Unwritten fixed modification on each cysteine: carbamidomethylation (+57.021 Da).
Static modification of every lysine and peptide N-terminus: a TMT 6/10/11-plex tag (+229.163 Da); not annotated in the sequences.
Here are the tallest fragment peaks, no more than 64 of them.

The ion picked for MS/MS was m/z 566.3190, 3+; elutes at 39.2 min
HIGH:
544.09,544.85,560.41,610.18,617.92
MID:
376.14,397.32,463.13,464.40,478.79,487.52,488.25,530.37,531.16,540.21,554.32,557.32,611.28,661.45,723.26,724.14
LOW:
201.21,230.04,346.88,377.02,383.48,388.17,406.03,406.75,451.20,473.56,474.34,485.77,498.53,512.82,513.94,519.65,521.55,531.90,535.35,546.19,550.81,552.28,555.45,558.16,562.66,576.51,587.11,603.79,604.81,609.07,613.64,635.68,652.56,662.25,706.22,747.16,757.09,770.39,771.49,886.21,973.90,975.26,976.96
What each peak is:
- y1+, 376.14
- y1+ 13C, 377.02
- b7-H2O++, 397.32
- b7++, 406.03
- y2+, 463.13
- b8-H2O++, 478.79
- b8++, 487.52
- b9++, 544.09
- b4+, 552.28
- precursor-H2O+++, 560.41
- y3+, 610.18
- y3+ 13C, 611.28
- b10++, 617.92
- b11++, 661.45
- y4+, 723.26
- y4+ 13C, 724.14
Proposed peptide: GGHAGTTYIFSK
Certainty: 99%
Calculated monoisotopic mass: 1695.9350 Da | Backbone bonds with an ion: 6 of 11 | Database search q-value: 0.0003 | From protein: Neurexin-1-beta (Nrxn1, P0DI97) | Protein positions: 80-91 | Taxon: Mus musculus

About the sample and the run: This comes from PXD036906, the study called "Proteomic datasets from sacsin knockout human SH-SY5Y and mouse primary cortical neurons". The sample under study is from Mus musculus. For digestion, trypsin was used. For these spectra the fragmentation method was CID. The fragment scans are low resolution (about ±0.5 m/z).